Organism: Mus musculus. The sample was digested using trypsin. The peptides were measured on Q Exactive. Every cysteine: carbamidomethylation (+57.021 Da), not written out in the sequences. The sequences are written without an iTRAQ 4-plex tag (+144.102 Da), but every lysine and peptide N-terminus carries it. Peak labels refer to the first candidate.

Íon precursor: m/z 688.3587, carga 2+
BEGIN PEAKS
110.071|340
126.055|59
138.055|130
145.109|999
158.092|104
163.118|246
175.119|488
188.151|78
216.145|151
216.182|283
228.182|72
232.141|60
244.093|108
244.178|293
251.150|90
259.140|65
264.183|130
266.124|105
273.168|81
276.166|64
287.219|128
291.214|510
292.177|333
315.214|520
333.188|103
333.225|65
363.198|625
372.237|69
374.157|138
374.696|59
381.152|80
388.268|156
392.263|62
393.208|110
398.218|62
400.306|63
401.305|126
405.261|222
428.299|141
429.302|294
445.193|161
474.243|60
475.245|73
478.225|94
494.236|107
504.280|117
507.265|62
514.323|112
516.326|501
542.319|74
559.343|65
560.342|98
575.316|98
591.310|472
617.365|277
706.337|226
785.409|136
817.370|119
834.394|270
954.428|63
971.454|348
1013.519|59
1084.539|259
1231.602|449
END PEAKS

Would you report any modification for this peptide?
Modifications to report: none.

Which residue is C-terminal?
R (arginine).

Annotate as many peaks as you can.
175.119 is y1 +R, 276.166 is y2 +T, 363.198 is y3 +S, 478.225 is y4 +D, 591.310 is y5 +I, 706.337 is y6 +D, 834.394 is y7 +Q, 971.454 is y8 +H, 1084.539 is y9 +L, 292.177 is b1 +F, 405.261 is b2 +L, 542.319 is b3 +H, 785.409 is b5 +QD, 393.208 is b5++, 1013.519 is b7 +ID, 507.265 is b7++, 158.092 is y1-NH3, 259.140 is y2-NH3, 817.370 is y7-NH3, 954.428 is y8-NH3, 264.183 is a1, 514.323 is a3, 381.152 is HQD internal, 494.236 is LHQD internal, 110.071 is imm H, 145.109 is cleaved tag

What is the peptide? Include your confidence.
FLHQDIDSTR, confident, 99%

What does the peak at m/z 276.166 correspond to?
m/z 276.166 is y2: the last 2 residues (TR), charge 1+.

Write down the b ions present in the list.
b1, b2, b3, b5 and b7.